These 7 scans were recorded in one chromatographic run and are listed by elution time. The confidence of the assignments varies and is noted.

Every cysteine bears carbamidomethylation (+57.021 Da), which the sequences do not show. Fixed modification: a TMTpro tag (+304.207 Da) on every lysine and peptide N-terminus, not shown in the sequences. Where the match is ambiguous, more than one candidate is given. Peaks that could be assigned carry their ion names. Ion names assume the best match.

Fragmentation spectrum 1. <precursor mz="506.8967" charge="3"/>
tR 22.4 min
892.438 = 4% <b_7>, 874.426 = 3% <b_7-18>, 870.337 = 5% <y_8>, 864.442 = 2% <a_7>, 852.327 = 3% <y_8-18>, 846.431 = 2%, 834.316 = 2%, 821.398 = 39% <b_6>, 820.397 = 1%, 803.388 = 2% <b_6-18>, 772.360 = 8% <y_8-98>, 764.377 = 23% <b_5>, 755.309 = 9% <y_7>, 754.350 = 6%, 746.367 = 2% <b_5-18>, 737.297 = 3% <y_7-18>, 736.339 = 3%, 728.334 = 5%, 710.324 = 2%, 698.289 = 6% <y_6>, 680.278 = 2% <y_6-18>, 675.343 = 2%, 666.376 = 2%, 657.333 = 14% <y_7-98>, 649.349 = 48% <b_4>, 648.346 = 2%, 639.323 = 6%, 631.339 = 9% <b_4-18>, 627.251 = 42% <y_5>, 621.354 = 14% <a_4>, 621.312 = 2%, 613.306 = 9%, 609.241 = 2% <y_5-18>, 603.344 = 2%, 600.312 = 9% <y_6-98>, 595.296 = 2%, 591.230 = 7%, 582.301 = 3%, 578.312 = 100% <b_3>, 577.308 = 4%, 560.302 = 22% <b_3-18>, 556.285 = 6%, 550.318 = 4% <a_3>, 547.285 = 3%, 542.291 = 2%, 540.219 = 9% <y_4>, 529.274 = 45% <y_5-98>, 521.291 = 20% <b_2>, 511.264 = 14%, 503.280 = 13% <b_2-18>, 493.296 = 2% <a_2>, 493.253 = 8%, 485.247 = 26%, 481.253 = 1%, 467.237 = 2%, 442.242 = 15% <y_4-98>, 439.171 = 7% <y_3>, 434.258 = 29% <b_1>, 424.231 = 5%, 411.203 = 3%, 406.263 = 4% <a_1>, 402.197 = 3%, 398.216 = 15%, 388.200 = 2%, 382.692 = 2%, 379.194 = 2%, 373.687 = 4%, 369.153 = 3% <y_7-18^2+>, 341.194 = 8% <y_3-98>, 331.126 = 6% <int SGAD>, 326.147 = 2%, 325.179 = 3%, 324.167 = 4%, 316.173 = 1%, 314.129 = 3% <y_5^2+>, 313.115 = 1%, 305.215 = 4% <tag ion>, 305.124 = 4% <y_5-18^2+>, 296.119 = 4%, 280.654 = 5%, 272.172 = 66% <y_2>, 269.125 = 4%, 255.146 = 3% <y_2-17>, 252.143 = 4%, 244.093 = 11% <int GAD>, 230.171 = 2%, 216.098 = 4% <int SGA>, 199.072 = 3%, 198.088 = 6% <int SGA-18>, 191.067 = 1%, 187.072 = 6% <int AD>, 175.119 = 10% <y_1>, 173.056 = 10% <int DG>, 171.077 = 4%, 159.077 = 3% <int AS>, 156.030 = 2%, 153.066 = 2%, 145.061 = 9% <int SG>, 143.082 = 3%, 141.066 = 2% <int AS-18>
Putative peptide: ESGADGASTS(+79.97)PR
Assignment confidence: 99%

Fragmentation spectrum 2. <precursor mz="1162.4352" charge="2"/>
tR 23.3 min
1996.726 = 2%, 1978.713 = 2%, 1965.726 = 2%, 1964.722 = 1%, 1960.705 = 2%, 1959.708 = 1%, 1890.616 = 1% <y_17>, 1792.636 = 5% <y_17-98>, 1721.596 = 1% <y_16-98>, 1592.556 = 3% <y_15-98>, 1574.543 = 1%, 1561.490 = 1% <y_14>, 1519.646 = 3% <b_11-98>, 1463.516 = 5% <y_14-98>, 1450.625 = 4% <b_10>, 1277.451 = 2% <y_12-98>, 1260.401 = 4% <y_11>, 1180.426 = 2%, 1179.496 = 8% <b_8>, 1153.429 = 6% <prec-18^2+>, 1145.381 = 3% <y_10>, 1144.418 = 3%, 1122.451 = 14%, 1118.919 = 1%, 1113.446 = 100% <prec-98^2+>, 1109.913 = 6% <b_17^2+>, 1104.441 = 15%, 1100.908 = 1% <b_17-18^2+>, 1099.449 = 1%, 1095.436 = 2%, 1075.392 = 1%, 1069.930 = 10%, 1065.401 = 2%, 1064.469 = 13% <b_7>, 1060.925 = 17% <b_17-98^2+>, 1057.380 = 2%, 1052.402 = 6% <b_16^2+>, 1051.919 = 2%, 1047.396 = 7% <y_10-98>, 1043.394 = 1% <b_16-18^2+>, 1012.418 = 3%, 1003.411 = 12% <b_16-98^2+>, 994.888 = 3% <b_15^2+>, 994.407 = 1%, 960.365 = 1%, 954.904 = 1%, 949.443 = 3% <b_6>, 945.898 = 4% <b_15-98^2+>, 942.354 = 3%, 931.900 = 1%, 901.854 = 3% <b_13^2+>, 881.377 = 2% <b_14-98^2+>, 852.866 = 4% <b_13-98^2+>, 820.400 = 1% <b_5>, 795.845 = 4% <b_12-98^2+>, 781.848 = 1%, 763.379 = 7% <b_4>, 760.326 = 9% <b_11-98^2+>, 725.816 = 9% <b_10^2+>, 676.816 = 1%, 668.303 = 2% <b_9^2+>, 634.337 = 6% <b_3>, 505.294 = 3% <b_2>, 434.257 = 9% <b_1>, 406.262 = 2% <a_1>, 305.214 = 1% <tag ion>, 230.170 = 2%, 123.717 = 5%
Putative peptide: EAEEGEDDRDS(+79.97)ANGEDDS
Assignment confidence: 99%

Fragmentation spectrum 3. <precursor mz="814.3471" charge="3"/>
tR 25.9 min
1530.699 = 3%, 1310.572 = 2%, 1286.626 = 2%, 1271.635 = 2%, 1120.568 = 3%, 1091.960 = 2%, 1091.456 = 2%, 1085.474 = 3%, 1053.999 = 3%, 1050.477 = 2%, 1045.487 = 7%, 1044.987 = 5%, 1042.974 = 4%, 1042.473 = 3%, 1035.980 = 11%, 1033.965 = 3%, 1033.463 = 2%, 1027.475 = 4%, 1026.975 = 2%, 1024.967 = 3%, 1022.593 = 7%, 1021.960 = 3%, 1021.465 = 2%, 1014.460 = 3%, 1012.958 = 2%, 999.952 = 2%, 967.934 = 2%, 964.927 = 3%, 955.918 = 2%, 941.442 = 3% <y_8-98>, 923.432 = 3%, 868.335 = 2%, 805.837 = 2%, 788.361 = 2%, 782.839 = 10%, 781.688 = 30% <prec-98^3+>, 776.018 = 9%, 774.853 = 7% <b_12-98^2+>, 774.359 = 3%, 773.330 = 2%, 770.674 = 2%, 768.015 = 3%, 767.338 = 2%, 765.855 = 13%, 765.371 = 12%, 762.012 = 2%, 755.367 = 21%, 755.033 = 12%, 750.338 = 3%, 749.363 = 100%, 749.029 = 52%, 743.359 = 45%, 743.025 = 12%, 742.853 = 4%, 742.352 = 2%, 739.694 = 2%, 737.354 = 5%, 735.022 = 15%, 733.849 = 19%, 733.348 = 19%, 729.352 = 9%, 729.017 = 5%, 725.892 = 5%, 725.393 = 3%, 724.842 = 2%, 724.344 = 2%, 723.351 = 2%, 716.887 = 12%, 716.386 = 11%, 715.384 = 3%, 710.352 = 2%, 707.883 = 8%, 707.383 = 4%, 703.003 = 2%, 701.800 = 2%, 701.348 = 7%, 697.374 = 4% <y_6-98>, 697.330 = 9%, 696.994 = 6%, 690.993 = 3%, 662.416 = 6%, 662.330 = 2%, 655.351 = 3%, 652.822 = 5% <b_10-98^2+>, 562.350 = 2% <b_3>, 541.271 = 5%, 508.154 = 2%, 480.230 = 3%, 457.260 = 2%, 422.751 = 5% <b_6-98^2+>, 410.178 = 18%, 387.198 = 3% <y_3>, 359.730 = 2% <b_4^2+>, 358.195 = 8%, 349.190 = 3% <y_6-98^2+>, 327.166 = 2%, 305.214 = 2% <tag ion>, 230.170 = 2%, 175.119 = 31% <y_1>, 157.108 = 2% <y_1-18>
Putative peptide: ASVRGS(+79.97)SEEDEDART(+79.97)PDR
Assignment confidence: 75%
Alternatives: ASVRGSS(+79.97)EEDEDART(+79.97)PDR, probability 10%; anything else, probability 15%

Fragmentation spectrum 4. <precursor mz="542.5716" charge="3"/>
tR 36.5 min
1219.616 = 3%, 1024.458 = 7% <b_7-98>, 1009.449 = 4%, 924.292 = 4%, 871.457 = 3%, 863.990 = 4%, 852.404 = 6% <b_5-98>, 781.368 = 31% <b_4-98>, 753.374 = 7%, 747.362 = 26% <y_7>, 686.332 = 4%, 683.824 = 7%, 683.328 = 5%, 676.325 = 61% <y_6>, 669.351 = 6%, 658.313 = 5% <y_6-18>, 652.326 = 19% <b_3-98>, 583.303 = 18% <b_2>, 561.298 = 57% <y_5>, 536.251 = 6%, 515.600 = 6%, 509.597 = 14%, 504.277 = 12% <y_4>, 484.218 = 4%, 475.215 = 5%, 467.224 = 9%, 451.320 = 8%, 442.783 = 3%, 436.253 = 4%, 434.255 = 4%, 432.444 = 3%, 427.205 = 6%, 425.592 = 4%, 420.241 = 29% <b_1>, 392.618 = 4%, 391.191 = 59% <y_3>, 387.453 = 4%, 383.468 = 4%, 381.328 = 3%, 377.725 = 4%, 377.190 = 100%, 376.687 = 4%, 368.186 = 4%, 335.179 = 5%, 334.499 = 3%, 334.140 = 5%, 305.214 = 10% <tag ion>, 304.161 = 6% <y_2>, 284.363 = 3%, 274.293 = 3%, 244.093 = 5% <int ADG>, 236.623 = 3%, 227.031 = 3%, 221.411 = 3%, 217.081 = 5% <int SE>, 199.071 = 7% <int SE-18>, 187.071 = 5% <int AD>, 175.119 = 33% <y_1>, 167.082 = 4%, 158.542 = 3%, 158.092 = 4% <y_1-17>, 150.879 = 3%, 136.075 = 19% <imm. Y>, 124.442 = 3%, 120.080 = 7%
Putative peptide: DYS(+79.97)EADGLSER
Assignment confidence: 99%

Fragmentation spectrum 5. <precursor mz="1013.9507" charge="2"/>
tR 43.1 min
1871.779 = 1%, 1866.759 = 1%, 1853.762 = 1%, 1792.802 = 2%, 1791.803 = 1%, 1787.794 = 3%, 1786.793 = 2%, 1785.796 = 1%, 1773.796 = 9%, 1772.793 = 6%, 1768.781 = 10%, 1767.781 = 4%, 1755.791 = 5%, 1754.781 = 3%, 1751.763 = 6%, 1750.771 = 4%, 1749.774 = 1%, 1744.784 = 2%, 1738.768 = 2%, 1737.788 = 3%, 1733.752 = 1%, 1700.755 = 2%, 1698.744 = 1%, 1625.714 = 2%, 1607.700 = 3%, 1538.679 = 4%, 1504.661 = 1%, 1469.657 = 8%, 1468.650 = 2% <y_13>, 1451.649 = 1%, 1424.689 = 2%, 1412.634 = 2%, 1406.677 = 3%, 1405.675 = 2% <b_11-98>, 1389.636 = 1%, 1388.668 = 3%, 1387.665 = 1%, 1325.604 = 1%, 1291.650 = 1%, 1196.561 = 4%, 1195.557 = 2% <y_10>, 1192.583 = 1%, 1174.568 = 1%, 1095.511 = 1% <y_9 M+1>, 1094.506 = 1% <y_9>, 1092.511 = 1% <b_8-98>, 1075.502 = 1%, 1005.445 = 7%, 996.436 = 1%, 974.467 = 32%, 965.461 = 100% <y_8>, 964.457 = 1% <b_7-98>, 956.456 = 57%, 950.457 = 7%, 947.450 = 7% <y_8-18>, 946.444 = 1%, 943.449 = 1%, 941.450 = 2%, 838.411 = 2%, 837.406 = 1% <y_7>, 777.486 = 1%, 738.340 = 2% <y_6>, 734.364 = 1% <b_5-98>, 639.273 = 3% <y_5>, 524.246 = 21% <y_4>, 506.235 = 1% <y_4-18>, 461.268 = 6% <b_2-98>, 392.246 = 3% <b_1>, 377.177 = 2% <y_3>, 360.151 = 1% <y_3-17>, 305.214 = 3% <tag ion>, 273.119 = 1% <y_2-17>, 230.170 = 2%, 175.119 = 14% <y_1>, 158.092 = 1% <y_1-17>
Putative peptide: SS(+79.97)GSETEQVVDFSDR
Assignment confidence: 90%

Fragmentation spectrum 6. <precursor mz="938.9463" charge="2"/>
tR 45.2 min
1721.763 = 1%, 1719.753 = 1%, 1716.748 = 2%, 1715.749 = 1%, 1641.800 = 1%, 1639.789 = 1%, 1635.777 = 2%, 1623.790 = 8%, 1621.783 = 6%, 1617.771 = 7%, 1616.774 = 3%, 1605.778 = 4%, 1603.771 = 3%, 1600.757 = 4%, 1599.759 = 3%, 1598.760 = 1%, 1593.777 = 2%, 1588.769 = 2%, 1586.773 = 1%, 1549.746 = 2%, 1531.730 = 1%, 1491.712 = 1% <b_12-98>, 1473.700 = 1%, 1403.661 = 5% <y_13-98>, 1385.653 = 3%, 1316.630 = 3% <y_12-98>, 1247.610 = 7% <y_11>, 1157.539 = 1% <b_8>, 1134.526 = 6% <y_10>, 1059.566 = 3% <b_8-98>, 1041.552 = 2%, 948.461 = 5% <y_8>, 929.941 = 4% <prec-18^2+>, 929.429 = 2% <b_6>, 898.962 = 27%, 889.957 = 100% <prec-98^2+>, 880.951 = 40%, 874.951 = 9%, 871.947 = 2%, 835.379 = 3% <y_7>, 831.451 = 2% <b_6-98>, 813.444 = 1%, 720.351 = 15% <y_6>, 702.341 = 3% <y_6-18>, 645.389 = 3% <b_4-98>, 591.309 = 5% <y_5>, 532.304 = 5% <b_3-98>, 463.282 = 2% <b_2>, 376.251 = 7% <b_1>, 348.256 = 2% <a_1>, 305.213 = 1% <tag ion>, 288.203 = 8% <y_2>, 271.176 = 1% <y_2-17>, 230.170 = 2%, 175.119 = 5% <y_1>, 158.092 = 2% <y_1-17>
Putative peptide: ASS(+79.97)LGEIDESSELR
Assignment confidence: 99%

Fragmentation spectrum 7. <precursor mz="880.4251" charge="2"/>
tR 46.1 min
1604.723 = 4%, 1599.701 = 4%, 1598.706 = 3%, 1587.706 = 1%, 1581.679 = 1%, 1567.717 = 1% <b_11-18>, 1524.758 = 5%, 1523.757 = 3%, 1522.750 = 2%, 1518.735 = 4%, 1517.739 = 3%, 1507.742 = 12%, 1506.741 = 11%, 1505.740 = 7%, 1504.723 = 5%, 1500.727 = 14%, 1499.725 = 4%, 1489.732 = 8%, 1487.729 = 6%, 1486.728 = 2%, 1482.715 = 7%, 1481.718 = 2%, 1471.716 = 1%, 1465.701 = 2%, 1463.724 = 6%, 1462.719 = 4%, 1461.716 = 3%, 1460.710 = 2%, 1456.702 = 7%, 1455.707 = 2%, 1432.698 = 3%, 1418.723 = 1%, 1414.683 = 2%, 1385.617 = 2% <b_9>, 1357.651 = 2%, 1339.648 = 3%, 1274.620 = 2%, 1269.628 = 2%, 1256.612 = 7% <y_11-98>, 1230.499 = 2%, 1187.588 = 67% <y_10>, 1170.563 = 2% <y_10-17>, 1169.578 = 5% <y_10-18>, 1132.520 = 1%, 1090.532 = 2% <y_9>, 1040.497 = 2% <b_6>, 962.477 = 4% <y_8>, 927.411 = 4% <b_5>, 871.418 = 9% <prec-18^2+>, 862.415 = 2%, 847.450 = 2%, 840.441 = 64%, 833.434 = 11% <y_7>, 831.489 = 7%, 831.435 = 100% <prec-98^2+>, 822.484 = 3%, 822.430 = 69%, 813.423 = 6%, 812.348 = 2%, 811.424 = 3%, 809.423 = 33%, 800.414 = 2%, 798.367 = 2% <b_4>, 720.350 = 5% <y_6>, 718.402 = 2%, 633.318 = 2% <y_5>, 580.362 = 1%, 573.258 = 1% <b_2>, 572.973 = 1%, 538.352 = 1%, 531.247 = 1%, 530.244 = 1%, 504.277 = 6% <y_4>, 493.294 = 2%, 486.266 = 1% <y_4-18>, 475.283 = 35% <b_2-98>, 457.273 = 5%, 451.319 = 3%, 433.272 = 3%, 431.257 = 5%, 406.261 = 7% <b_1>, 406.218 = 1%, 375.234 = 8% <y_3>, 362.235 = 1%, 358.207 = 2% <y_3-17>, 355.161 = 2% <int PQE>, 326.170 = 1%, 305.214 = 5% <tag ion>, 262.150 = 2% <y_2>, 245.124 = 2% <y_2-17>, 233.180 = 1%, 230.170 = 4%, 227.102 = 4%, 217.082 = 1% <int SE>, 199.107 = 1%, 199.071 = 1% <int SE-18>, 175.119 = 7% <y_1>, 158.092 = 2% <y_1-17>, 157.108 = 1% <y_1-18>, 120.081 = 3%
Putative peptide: TS(+79.97)PQELSEELSR
Assignment confidence: 99%

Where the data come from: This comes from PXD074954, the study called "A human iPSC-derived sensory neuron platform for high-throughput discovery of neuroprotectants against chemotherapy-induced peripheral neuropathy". This one is from Homo sapiens. SDS lysis, reduction/alkylation, methanol/chloroform precipitation, Lys-C/trypsin digestion, Fe-NTA phosphopeptide enrichment, TMTpro 18plex labelling, high-pH reversed-phase fractionation into 24 fractions, LC-MS/MS on Orbitrap Ascend. Sample details: run type: fraction series; extract: Fe-NTA phosphopeptide enrichment; fraction: 17. Protein digestion was performed with trypsin. Mass spectrometer: Orbitrap Ascend. Fragmentation method: HCD.